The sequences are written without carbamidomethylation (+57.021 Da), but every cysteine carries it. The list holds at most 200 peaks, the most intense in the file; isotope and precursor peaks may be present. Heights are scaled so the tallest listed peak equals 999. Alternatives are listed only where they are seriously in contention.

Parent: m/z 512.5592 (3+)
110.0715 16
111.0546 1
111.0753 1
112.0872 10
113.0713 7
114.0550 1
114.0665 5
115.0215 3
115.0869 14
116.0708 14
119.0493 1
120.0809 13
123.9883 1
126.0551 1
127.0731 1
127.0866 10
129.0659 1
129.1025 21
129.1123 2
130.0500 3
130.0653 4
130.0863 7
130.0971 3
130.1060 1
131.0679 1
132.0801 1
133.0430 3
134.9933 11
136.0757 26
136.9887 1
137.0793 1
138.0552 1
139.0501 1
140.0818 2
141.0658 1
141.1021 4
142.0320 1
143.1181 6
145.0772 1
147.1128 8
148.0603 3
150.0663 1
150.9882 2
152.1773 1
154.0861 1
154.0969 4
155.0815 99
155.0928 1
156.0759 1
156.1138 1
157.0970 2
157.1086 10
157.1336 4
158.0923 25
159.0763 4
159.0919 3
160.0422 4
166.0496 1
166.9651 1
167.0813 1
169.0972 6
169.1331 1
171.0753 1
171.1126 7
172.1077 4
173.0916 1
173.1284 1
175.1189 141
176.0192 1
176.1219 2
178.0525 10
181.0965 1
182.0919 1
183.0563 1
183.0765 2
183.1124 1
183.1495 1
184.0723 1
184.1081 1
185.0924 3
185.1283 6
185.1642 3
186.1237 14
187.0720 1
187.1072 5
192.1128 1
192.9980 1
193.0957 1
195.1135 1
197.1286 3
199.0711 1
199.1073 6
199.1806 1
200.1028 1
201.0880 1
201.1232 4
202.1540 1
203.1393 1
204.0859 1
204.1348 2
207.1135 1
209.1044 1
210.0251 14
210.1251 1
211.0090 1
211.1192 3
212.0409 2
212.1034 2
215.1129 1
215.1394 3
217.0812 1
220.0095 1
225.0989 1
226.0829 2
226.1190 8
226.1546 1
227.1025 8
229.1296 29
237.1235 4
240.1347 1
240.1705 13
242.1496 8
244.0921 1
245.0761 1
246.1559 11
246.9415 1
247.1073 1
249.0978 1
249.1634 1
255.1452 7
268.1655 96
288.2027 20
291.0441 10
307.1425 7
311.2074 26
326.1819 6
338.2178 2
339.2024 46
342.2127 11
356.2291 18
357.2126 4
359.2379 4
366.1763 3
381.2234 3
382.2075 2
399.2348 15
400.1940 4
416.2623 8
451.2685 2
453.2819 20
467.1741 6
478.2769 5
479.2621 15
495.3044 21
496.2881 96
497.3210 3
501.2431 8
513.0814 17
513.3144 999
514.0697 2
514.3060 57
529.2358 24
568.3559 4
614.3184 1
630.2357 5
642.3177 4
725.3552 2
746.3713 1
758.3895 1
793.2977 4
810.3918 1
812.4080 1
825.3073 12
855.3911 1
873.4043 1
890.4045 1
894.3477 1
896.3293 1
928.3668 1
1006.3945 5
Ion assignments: -
ID: no confident match
Measured neutral mass: 1534.656 Da

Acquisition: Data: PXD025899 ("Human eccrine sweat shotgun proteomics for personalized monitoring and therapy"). Source organism: Homo sapiens. The sample: material: eccrine sweat; clinical group: healthy. Proteins were digested with trypsin. Acquired on Q Exactive Plus. Processing: isotope clusters collapsed and converted to charge 1; other peaks left as measured.